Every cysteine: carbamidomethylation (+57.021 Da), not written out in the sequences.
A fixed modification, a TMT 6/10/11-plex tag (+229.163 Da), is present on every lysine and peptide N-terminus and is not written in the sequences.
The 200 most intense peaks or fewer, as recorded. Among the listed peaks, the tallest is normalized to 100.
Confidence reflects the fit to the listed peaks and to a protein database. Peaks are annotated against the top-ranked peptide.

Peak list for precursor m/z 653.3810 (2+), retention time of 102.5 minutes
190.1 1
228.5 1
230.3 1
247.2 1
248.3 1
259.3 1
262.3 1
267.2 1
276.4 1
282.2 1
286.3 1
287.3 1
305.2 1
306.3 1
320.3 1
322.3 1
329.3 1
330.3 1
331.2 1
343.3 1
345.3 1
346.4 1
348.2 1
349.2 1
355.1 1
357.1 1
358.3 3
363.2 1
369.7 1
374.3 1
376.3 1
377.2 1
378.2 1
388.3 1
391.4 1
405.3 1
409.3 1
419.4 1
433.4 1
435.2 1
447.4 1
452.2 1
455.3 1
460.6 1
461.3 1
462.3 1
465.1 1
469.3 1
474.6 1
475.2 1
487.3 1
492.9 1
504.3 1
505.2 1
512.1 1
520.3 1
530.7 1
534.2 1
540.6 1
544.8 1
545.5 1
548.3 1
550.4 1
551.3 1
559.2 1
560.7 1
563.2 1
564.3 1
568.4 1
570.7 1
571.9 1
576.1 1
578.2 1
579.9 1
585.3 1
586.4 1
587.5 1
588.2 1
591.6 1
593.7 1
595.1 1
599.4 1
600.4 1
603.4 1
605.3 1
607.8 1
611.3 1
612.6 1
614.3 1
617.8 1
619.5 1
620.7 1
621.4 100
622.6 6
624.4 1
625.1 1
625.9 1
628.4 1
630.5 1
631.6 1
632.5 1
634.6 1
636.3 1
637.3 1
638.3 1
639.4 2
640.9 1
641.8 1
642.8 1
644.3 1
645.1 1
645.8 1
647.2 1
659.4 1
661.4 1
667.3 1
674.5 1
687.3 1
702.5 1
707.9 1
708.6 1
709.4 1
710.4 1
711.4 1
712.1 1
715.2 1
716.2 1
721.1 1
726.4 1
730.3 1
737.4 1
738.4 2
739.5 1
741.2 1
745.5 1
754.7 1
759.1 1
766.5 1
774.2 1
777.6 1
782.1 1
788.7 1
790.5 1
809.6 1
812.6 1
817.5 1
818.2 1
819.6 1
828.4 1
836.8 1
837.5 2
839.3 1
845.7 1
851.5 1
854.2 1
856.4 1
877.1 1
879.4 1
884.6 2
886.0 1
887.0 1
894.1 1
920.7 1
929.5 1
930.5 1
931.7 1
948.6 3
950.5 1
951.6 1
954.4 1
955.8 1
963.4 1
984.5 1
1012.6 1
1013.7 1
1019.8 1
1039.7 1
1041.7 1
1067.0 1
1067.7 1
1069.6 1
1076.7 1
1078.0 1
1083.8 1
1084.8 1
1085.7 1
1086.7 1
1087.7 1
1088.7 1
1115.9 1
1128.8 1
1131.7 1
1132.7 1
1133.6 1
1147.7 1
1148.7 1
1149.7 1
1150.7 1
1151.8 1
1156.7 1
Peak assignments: 948.6 (y8), 358.3 (b2), 621.4 (b5-H2O), 622.6 (b5-H2O 13C)
Top candidate: GAPLAVVM(+15.99)FR
Est. probability: 99%
Theoretical neutral mass: 1304.7478 Da; Error: -0.2 ppm; Intensity explained: 71%; Protein match: 60S ribosomal protein L8-3 (PAPYR_2809, A0ABQ8UP62); Protein positions: 548-557; Taxon: Paratrimastix pyriformis; Precursor neutral mass: 1304.747 Da

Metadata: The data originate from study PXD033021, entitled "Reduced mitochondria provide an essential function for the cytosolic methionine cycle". Organism: Paratrimastix pyriformis. Conditions of this sample: material: cells; tmt channels: differential centrifugation subcellular fractions (LOPIT). The digesting enzyme was trypsin. The instrument in this experiment was Orbitrap Fusion; ions were fragmented by CID. Low-resolution MS/MS; allow 0.5 m/z on fragment masses.